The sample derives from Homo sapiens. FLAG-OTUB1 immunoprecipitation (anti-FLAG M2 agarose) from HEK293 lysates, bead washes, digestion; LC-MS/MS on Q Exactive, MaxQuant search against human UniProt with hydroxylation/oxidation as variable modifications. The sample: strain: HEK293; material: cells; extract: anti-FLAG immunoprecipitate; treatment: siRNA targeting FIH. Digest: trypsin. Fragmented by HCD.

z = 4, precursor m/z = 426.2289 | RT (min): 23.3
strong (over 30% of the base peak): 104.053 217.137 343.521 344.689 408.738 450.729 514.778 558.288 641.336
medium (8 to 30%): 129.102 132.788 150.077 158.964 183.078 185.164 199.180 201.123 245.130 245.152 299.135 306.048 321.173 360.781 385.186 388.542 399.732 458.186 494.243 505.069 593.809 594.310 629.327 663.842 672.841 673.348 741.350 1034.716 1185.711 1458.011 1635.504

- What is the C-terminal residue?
  Lysine, symbol K.

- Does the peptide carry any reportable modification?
  Negative.

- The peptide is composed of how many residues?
  The peptide has 15 residues.

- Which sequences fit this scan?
  MLISAASPDIRDREK (prob. 99%)

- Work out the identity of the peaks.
  104.05 is imm M | 129.10 is y_1-H2O | 201.12 is IS internal | 217.14 is a_2 | 245.13 is b_2 | 343.52 is y_8+++ | 399.73 is y_6-H2O++ | 408.74 is y_6++ | 514.78 is y_8++ | 558.29 is y_9++ | 593.81 is y_10++ | 594.31 is y_10++ 13C | 629.33 is y_11++ | 663.84 is y_12-H2O++ | 672.84 is y_12++ | 673.35 is y_12++ 13C

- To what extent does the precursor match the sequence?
  The error is -0.9 ppm, given a calculated m/z of 426.2293.

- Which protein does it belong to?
  Transcription factor E2F7 (E2F7, Q96AV8), residues 89 to 103.

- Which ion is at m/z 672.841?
  m/z 672.841 = y_12++; the last 12 residues (SAASPDIRDREK), charge 2+.